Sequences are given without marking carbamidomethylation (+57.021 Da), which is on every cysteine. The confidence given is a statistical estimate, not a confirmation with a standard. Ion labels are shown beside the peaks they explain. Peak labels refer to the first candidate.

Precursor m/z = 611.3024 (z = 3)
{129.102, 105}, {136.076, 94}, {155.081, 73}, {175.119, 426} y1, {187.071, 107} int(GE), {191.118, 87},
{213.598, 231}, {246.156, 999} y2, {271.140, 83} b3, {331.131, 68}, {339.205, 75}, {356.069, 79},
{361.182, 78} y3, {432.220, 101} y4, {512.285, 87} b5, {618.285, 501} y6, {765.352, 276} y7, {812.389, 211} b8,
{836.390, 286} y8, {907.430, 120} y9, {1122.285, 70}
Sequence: QAALQANDLAAFGEADAR
Certainty: high, 99%
Formula: C77H122N24O28; Precursor error: -0.4 ppm; Intensity explained: 79%; Backbone bonds with an ion: 11 of 17

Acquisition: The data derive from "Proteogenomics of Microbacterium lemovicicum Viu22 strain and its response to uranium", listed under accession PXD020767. Taxonomy: Microbacterium sp. LEw-1055. Sample details: strain: Viu22. The sample was digested using trypsin. The measurements were made on Q Exactive HF.